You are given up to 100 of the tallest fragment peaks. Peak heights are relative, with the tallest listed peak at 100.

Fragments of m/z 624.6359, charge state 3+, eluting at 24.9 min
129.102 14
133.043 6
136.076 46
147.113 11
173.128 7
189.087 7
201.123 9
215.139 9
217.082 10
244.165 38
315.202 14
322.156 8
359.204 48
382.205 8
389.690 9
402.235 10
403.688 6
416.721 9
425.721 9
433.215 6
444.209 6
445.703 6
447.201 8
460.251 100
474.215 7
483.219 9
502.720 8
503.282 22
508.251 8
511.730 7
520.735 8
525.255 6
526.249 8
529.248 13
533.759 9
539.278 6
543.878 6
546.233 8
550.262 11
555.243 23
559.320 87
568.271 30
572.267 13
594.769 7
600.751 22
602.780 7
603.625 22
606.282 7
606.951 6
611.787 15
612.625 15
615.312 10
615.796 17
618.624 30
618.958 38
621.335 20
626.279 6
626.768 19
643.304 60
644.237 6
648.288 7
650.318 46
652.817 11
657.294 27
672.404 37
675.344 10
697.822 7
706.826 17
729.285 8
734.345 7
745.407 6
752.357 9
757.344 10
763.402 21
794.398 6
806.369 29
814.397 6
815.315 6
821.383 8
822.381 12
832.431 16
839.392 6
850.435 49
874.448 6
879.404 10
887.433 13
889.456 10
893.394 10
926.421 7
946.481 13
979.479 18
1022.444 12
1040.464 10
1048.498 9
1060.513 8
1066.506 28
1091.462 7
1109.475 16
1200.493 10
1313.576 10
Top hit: SHLTEPSSSGGC(+57.02)LVTPSR (98%)
Mods: carbamidomethylation on C12
Backbone bonds with an ion: 10 of 17
Measured neutral mass: 1870.886 Da
Order taken from the database: S1-E5, P6-S7, P16-R18
Peak identities: 460.251 is y4, 559.320 is y5, 359.204 is y3, 618.958 is prec-17^3, 672.404 is y6, 568.271 is b5, 657.294 is b13^2, 600.751 is b12^2, 706.826 is b14^2, 832.431 is y7, 946.481 is y9, 1022.444 is b11-18, 652.817 is y13^2, 550.262 is b5-18, 1200.493 is b12, 757.344 is b15^2, 889.456 is y8, 1313.576 is b13, 1040.464 is b11, 215.139 is internal LT, 483.219 is b10-18^2, 752.357 is b7, 201.123 is internal VT, 416.721 is y7^2, 508.251 is y10-18^2, 520.735 is b11^2, 821.383 is b8-18, 697.822 is b14-18^2, 648.288 is b13-18^2, 734.345 is b7-18, 926.421 is b9, 511.730 is b11-18^2, 173.128 is internal VT-28, 839.392 is b8, 133.043 is imm(C(cam))

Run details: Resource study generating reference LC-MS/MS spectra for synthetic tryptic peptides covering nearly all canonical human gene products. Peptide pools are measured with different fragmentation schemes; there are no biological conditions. Sample conditions: run type: standard. Which fragmentation method? HCD. The peptides are synthetic standards.